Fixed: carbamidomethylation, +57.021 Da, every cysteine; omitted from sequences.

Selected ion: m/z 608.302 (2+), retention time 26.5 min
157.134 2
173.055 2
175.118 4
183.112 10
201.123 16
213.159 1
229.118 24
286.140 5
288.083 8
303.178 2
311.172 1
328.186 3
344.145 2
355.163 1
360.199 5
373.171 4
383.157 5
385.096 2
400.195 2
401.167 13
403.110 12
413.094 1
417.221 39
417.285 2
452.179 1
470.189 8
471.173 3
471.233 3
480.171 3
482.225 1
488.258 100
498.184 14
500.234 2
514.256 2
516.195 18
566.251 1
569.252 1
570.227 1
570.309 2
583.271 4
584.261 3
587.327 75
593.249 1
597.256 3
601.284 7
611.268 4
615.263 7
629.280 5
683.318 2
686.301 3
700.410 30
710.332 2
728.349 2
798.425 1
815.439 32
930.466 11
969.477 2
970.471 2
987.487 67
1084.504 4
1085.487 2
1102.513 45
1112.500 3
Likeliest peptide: LDGDDLVAGGQR (confident, 99%)
Modifications: none
Monoisotopic mass: 1214.5891 Da
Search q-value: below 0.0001
Source protein: Glyceraldehyde-3-phosphate dehydrogenase 2 (gap2, A0A0D8FX59)
Taxon: Ferrimicrobium acidiphilum
Annotated peaks:
- 488.26: y5
- 587.33: y6
- 987.49: y10
- 1102.51: y11
- 417.22: y4
- 815.44: y8
- 700.41: y7
- 229.12: b2
- 516.20: b5
- 201.12: a2
- 498.18: b5-H2O
- 401.17: b4
- 403.11: internal DGDD
- 930.47: y9
- 288.08: internal DGD
- 601.28: a6
- 629.28: b6
- 286.14: b3
- 360.20: y3
- 383.16: b4-H2O
- 175.12: y1
- 611.27: b6-H2O
- 373.17: a4
- 1084.50: y11-H2O
- 328.19: internal DLV
- 471.23: y5-NH3
- 1085.49: y11-NH3
- 400.20: y4-NH3
- 969.48: y10-H2O
- 728.35: b7
- 710.33: b7-H2O
- 303.18: y2
- 344.15: internal DDL
- 173.06: internal DG
- 213.16: internal LV

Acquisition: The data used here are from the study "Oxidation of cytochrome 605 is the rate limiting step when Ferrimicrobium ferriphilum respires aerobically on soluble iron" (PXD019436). The biological source of the sample is Ferrimicrobium acidiphilum DSM 19497. Sample conditions: strain: DSM 19497; material: cells. The peptides come from proteins digested with trypsin. Setup: Orbitrap Fusion, HCD.